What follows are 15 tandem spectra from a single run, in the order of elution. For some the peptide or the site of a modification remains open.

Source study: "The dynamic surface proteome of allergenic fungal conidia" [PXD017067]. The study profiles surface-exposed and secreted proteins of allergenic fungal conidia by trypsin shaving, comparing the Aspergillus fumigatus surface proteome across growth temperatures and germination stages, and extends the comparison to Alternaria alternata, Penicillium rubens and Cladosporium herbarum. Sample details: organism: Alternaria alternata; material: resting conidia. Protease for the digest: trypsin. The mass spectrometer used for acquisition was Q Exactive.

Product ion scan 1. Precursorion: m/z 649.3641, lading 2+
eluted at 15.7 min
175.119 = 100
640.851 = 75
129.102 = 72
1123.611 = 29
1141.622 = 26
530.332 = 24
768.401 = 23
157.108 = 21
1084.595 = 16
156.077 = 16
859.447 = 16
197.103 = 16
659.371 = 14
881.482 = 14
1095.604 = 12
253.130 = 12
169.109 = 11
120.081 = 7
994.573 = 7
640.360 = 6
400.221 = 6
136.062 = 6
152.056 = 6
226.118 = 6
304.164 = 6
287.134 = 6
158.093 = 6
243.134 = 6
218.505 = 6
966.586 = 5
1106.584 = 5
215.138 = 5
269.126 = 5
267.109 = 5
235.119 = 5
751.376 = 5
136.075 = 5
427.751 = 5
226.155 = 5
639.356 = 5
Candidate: RQPIDIASLER
Certainty: moderate
Assignments:
157.11,y1-H2O
158.09,y1-NH3
175.12,y1
215.14,int. LE-CO
226.12,int. QP
243.13,int. LE
287.13,y2-NH3
304.16,y2
400.22,y3-NH3
640.36,parent-H2O^2
640.85,parent-NH3^2
881.48,b8
994.57,b9
1106.58,b10-NH3
1123.61,b10
1141.62,y10

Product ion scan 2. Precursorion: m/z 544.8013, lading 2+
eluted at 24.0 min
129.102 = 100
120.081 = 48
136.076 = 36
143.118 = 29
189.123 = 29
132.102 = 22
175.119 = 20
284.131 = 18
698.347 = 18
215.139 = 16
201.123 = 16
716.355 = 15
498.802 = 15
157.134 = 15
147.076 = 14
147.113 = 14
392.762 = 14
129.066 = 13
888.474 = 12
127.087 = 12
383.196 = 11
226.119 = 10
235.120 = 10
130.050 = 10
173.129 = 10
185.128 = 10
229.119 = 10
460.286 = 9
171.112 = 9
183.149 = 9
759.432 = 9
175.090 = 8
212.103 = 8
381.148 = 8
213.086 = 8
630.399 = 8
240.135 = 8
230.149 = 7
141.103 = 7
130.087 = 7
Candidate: AATKDAGTIAGL
Certainty: high
Mods: none; Bonds covered: 3 of 11
Assignments:
132.10,y1
171.11,y2-H2O
189.12,y2
226.12,b3-H2O
698.35,b8-H2O
716.36,b8

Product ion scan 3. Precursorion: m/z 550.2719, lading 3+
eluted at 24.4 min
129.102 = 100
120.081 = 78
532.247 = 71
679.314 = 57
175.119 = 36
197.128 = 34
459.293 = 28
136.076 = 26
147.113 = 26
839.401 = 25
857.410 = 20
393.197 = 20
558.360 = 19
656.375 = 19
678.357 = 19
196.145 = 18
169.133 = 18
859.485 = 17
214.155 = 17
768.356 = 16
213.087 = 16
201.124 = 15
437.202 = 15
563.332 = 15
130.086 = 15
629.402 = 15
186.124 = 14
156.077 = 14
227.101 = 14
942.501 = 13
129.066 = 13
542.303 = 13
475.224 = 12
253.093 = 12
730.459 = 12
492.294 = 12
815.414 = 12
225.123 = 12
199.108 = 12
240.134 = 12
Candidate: AGADRVEGTLFGNGER
Certainty: high
Mods: none; Bonds covered: 6 of 15
Assignments:
120.08,imm F
129.07,b2
175.12,y1
475.22,y4
532.25,y5
679.31,y6
839.40,b9-H2O
857.41,b9

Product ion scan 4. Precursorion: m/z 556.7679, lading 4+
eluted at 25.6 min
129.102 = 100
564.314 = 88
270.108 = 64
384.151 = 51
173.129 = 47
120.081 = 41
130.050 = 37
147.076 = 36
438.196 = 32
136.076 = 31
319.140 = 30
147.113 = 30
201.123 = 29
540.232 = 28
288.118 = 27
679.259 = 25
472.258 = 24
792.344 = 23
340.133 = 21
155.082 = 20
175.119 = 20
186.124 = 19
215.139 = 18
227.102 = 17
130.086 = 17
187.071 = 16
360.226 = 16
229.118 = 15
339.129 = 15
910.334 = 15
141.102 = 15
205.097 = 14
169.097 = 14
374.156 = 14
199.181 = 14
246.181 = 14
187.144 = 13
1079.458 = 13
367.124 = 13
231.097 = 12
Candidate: M(ox)HHEQLTEGVPGDNVGFNVK
Certainty: high
Mods: oxidation on M1; Bonds covered: 7 of 19
Assignments:
120.08,imm F
129.10,y1-H2O
130.09,y1-NH3
147.11,y1
246.18,y2
270.11,int. PGD
288.12,int. TEG
319.14,int. GFN
340.13,b5^2
360.23,y3
384.15,int. PGDN
438.20,b7-H2O^2
540.23,b9^2
564.31,y5
679.26,b5
792.34,b6
1079.46,b9

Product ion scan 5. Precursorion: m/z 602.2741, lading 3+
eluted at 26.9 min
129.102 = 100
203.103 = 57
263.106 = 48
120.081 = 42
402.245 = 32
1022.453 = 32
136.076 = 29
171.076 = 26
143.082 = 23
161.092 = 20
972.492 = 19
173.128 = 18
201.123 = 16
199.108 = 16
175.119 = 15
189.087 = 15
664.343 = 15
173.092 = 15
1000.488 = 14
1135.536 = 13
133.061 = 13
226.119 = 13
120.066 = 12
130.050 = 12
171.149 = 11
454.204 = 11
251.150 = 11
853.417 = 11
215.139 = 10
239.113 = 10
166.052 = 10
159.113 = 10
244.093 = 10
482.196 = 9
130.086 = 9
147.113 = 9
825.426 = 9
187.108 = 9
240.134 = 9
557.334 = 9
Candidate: STAGDTHLGGEDFDNRL
Certainty: high
Mods: none; Bonds covered: 5 of 16
Assignments:
120.08,imm F
161.09,a2
171.08,b2-H2O
189.09,b2
244.09,int. AGD
402.25,y3
664.34,y5
1022.45,y9
1135.54,y10

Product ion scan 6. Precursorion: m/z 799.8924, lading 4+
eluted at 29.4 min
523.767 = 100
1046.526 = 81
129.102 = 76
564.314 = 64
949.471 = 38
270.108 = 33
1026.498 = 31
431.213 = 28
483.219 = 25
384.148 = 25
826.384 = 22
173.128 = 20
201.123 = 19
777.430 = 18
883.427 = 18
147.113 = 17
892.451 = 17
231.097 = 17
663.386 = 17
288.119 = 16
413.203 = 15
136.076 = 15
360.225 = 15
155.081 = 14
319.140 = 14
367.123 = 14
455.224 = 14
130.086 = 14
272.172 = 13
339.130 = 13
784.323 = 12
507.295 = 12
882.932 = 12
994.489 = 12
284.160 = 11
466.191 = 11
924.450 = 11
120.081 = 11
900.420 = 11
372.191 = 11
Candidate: VTTEVKSVEM(ox)HHEQLTEGVPGDNVGFNVK
Certainty: very high
Mods: oxidation on M10; Bonds covered: 13 of 28
Assignments:
120.08,imm F
129.10,y1-H2O
130.09,y1-NH3
147.11,y1
155.08,int. PG
173.13,a2
201.12,b2
231.10,int. TE
270.11,int. PGD
284.16,b3-H2O
288.12,int. TEG
319.14,int. GFN
360.23,y3
384.15,int. PGDN
413.20,b4-H2O
431.21,b4
483.22,int. PGDNV
507.30,y4
523.77,y10^2
564.31,y5
663.39,y6
777.43,y7
826.38,b14^2
882.93,b15^2
883.43,b15^2 13C
892.45,y8
924.45,b16-H2O^2
949.47,y9
1046.53,y10

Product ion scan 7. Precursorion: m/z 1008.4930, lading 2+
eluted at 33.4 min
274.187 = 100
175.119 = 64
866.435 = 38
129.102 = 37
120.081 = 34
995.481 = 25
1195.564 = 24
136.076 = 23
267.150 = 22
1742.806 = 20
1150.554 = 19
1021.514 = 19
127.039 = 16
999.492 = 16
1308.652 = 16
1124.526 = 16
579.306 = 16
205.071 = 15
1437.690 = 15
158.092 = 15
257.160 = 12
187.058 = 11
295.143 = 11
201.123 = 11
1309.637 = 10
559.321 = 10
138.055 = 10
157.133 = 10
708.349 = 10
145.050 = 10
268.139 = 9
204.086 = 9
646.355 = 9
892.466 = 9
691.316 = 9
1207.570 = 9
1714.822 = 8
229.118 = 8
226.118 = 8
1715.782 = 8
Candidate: FFQRELAEEGYSGVEVR
Certainty: very high
Mods: none; Bonds covered: 12 of 16
Assignments:
120.08,imm F
136.08,imm Y
158.09,y1-NH3
175.12,y1
201.12,int. VE-CO
229.12,int. VE
257.16,y2-NH3
267.15,a2
274.19,y2
295.14,b2
559.32,y5
579.31,b4
646.36,y6
691.32,b5-NH3
708.35,b5
866.44,y8
892.47,b7
995.48,y9
999.49,parent-H2O^2
1021.51,b8
1124.53,y10
1150.55,b9
1195.56,y11
1207.57,b10
1308.65,y12
1437.69,y13
1714.82,a15
1742.81,b15

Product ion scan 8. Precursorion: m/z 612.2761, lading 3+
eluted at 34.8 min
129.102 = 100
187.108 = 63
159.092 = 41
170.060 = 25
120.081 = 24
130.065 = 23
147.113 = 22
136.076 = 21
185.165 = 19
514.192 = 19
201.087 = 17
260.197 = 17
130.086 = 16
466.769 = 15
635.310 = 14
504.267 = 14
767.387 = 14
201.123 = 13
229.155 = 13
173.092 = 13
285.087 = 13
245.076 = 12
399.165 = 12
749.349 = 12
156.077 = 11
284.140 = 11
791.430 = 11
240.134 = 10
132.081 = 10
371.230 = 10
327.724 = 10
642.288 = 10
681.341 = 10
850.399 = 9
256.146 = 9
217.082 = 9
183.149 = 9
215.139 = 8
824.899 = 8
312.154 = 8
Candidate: DVKPWDDETNMDELK
Certainty: high
Mods: none; Bonds covered: 6 of 14
Assignments:
129.10,y1-H2O
130.09,y1-NH3
147.11,y1
159.09,imm W
187.11,a2
260.20,y2
371.23,y3-H2O
399.17,int. PWD
504.27,y4
514.19,int. PWDD
635.31,y5
749.35,y6
850.40,y7

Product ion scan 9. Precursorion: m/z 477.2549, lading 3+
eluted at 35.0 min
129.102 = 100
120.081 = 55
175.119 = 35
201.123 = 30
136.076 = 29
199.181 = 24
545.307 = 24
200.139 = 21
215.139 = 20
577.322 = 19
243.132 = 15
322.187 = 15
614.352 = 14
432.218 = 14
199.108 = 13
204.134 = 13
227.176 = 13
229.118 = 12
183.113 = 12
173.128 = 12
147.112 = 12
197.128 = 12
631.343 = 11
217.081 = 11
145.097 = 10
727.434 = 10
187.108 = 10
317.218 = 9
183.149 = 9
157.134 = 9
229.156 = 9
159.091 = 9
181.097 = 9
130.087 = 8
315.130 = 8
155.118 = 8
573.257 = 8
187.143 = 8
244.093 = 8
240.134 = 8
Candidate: ITDNELIEANLGK
Certainty: very high
Mods: none; Bonds covered: 5 of 12; From protein: 60S ribosomal protein (AA0117_g6745, A0A177D905)
Assignments:
129.10,y1-H2O
130.09,y1-NH3
147.11,y1
187.11,y2-NH3
187.14,a2
197.13,b2-H2O
204.13,y2
215.14,b2
317.22,y3
631.34,y6

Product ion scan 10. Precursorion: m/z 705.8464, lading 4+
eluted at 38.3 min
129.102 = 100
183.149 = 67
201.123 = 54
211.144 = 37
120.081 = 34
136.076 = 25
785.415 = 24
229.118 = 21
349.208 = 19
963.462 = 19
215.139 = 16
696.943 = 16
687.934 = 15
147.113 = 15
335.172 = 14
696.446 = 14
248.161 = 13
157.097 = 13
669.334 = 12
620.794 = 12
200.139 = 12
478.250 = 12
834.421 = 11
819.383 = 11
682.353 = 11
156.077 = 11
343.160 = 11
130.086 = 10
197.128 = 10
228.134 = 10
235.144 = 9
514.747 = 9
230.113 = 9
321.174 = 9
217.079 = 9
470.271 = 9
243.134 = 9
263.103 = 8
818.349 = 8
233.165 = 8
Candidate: GVPLFSSHMIDLSEESKEENIETTK
Certainty: high
Mods: none; Bonds covered: 7 of 24
Assignments:
120.08,imm F
129.10,a2
130.09,y1-NH3
147.11,y1
157.10,b2
248.16,y2
349.21,y3
478.25,y4
669.33,int. PLFSSH
834.42,y7
963.46,y8

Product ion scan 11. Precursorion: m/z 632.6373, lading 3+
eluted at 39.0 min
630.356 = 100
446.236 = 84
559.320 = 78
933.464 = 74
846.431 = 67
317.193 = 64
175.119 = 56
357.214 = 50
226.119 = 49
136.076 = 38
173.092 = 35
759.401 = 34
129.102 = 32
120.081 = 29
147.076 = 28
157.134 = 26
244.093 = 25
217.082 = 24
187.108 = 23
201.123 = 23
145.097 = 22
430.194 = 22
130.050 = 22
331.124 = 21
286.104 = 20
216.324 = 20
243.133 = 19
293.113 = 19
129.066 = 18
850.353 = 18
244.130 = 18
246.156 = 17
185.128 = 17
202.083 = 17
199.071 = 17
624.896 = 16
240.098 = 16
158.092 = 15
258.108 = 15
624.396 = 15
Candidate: VSNEYEQLSSEALEAAR
Certainty: very high
Mods: none; Bonds covered: 12 of 16
Assignments:
136.08,imm Y
157.13,int. AL-CO
158.09,y1-NH3
175.12,y1
185.13,int. AL
187.11,b2
199.07,int. SE-H2O
201.12,int. LS
202.08,int. SN
217.08,int. SE
240.10,int. EQ-H2O
243.13,int. LE
244.09,int. NE
246.16,y2
258.11,int. EQ
293.11,int. EY
317.19,y3
331.12,int. SNE
430.19,b4
446.24,y4
559.32,y5
630.36,y6
759.40,y7
846.43,y8
850.35,b7
933.46,y9

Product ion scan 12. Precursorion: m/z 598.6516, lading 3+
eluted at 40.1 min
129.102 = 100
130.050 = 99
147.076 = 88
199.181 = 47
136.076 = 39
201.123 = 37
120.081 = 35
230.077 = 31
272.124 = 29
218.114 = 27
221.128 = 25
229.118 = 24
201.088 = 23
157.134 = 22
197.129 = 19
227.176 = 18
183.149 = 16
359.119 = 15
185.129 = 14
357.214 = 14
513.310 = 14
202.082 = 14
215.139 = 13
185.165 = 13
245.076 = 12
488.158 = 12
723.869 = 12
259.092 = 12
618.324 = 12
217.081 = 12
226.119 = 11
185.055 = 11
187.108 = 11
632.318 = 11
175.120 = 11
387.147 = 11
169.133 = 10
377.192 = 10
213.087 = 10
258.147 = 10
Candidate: NDEELNKLLGHVTIAQ
Certainty: high
Mods: none; Bonds covered: 6 of 15
Assignments:
130.05,y1-NH3
147.08,y1
201.09,y2-NH3
202.08,a2
218.11,y2
230.08,b2
359.12,b3
488.16,b4
632.32,b11^2
723.87,b13-NH3^2

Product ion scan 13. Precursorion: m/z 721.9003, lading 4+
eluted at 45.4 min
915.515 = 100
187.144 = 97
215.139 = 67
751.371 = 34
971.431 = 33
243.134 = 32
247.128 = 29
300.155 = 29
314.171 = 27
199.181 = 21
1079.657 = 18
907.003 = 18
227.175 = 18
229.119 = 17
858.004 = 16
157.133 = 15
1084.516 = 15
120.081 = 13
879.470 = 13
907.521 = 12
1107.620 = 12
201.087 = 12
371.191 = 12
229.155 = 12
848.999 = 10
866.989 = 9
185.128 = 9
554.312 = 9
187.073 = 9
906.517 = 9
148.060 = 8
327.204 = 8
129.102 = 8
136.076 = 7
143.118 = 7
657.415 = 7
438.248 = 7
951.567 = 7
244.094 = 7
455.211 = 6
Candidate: TLLEAIDAIDPPSRPTDKPLRLPLQD
Certainty: low
Assignments:
157.13,int. AI-CO
185.13,int. AI
187.07,int. DA
187.14,a2
199.18,int. LL-CO
201.09,int. EA
215.14,b2
227.18,int. LL
229.12,int. ID
243.13,int. LE
244.09,y2-H2O
300.16,int. AID
314.17,int. LEA
371.19,int. AIDA
438.25,int. PPSR
455.21,y4-NH3
866.99,y15^2
906.52,y16-H2O^2
907.00,y16-NH3^2
915.52,y16^2
951.57,y8
1079.66,y9

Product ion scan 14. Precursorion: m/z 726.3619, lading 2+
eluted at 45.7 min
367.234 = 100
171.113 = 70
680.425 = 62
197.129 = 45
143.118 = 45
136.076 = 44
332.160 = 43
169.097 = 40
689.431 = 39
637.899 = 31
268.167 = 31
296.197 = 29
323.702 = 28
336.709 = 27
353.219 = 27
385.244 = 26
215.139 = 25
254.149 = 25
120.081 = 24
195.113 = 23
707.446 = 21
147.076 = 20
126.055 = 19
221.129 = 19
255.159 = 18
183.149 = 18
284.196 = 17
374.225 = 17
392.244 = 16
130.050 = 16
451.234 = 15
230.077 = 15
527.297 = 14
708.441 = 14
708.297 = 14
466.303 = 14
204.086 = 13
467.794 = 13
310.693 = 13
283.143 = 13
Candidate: AVITVPAYFNDNQ
Certainty: moderate
Assignments:
120.08,imm F
130.05,y1-NH3
136.08,imm Y
143.12,a2
147.08,y1
171.11,b2
268.17,int. VPA
284.20,b3
332.16,int. PAY
367.23,b4-H2O
385.24,b4
466.30,b5-H2O
708.30,int. PAYFND

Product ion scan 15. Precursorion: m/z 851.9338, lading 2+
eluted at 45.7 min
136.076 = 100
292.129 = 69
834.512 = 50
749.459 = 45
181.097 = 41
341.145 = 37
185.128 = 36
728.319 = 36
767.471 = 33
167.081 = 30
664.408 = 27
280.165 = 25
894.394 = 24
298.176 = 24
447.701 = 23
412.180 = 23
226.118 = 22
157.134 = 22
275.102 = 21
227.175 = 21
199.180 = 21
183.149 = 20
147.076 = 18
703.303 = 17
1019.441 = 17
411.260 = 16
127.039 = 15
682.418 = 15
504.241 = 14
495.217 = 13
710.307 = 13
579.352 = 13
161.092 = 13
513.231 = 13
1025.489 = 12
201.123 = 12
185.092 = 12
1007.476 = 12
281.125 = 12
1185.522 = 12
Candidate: YQPQDATTNPSLILAA
Certainty: moderate
Assignments:
136.08,imm Y
161.09,y2
275.10,b2-NH3
280.17,int. PSL-H2O
292.13,b2
298.18,int. PSL
341.15,int. PQD
411.26,int. PSLI
412.18,int. PQDA
513.23,int. PQDAT
703.30,b6
1019.44,b9
1185.52,b11-H2O